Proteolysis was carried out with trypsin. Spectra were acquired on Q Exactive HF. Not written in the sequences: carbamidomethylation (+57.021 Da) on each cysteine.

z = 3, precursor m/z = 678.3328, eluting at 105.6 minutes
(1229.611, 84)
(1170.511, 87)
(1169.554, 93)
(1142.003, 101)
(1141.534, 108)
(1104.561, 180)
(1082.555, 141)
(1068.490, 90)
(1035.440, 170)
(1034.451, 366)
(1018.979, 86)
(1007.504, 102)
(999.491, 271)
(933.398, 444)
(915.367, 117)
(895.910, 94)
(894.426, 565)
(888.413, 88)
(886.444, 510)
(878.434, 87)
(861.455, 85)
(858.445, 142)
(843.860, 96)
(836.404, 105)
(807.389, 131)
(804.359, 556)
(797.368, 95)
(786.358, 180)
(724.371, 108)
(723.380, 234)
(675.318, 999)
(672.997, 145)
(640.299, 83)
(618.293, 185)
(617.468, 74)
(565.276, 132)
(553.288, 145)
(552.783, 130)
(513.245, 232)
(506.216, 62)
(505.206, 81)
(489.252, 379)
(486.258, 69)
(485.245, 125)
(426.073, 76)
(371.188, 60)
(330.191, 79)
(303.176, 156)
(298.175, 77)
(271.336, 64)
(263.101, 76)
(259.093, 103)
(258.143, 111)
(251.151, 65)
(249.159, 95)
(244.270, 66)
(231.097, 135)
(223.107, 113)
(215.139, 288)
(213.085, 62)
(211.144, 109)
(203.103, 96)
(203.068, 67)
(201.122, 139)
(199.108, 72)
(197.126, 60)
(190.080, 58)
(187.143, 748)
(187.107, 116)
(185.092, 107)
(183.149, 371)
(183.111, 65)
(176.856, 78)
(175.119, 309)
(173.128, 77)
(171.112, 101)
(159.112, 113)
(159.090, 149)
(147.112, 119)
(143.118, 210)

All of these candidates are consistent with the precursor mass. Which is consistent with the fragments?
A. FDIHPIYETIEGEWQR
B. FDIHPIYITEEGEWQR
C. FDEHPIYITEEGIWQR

FDIHPIYITEEGEWQR, listed as B. Per candidate, the matched b and y ions number 11 for A, 13 for B and 5 for C.

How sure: 99%
Fragment annotation: 175.119: y1+, 303.176: y2+, 489.252: y3+, 618.293: y4+, 675.318: y5+, 804.359: y6+, 933.398: y7+, 1034.451: y8+, 263.101: b2+, 513.245: b4+, 723.380: b6+, 886.444: b7+, 1229.611: b10+, 786.358: y6-H2O+, 1082.555: b9-H2O+, 485.245: a4+, 858.445: a7+, 159.090: immonium W